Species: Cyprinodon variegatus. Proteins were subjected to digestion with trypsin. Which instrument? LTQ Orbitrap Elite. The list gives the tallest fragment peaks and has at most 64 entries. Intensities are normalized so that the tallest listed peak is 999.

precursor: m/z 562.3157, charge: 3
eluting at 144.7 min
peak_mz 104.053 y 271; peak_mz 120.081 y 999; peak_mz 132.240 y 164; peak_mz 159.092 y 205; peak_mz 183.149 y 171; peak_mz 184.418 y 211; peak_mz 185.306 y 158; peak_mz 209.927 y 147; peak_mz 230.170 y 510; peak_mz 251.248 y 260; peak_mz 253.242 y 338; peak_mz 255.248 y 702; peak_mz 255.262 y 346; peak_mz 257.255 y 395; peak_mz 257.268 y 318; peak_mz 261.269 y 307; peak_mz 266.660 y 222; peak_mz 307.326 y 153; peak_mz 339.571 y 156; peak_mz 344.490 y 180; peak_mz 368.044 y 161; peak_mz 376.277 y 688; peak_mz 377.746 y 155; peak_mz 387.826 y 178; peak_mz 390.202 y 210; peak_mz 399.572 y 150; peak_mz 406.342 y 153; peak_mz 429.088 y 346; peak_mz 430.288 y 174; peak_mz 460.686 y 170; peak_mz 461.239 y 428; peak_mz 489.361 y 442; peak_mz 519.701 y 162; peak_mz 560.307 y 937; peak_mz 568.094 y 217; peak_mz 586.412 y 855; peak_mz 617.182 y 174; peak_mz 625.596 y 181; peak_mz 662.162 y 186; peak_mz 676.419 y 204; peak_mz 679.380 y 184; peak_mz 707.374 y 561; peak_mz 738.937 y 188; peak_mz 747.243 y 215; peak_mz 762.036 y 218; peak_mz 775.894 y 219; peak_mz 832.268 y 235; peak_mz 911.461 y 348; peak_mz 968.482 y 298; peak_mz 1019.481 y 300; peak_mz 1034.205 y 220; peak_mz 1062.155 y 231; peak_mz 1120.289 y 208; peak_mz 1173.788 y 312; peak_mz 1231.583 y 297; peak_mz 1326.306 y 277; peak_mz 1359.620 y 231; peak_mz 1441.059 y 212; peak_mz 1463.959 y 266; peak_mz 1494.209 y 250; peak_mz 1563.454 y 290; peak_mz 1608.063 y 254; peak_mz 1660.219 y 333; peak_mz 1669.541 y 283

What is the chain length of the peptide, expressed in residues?
Length: 11 residues.

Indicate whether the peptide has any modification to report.
Yes, list a TMT 6/10/11-plex tag on the N-terminus, carbamidomethylation on C1 and a TMT 6/10/11-plex tag on K11.

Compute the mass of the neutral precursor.
1683.925 Da, where the mass equals 3 times (m/z − 1.00728).

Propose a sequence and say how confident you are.
(+229.16)-C(+57.02)AVFFGGMPIK(+229.16)
Confidence: 99%
Next best: none close

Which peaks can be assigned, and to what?
ion	m/z
imm M	104.053
imm F	120.081
intact tag	230.170
y1+	376.277
b1+	390.202
b2+	461.239
y2+	489.361
b3+	560.307
y3+	586.412
a4+	679.380
b4+	707.374
b6+	911.461
b7+	968.482

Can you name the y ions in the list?
y1, y2 and y3.

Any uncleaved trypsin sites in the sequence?
Missed cleavages: none.

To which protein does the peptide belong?
RNA helicase (DDX39A, A0A3Q2CL12), residues 143 to 153.

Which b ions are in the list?
b1, b2, b3, b4, b6 and b7.